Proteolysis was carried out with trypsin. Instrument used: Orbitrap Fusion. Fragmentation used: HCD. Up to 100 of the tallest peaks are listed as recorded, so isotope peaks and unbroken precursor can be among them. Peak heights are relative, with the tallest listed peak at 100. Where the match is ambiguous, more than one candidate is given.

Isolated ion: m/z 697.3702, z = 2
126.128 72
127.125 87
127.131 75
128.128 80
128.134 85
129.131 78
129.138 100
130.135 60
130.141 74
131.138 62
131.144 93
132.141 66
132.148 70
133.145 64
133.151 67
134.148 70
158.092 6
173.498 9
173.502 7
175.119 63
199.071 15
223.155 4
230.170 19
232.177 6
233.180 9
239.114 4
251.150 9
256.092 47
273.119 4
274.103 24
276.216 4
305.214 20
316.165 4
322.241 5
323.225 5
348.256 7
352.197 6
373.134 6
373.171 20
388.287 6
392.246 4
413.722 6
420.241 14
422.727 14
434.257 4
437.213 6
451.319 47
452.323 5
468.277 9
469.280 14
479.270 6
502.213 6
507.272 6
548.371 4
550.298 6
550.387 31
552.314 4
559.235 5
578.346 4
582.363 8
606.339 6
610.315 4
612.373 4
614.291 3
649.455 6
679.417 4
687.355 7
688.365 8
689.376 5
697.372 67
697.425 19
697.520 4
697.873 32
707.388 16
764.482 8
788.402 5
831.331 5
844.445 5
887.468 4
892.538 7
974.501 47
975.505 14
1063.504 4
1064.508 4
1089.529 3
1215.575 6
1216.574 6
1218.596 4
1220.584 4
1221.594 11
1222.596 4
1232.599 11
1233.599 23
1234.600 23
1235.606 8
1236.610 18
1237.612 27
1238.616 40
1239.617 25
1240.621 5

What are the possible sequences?
- (+304.21)-DSVTHLFDR	99%

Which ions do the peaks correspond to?
175.119 [y1]; 437.213 [y3]; 550.298 [y4]; 687.355 [y5]; 788.402 [y6]; 887.468 [y7]; 974.501 [y8]; 420.241 [b1]; 507.272 [b2]; 606.339 [b3]; 707.388 [b4]; 844.445 [b5]; 422.727 [b5(2+)]; 479.270 [b6(2+)]; 610.315 [b8(2+)]; 158.092 [y1-NH3]; 273.119 [y2-NH3]; 413.722 [b5-H2O(2+)]; 392.246 [a1]; 578.346 [a3]; 688.365 [prec-H2O(2+)]; 697.372 [prec(2+)]; 352.197 [internal THL]; 305.214 [intact tag]; 126.128 [tag reporter]; 127.125 [tag reporter]; 127.131 [tag reporter]; 128.128 [tag reporter]; 128.134 [tag reporter]; 129.131 [tag reporter]; 129.138 [tag reporter]; 130.135 [tag reporter]; 130.141 [tag reporter]; 131.138 [tag reporter]; 131.144 [tag reporter]; 132.141 [tag reporter]; 132.148 [tag reporter]; 133.145 [tag reporter]; 133.151 [tag reporter]; 134.148 [tag reporter]; 697.873 [prec(2+) 13C]; 975.505 [y8 13C]

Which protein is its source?
Vesicle amine transport 1-like (Vat1l, M0R3N4), residues 221 to 229.

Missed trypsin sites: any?
None present.

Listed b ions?
b1, b2, b3, b4, b5, b6 and b8.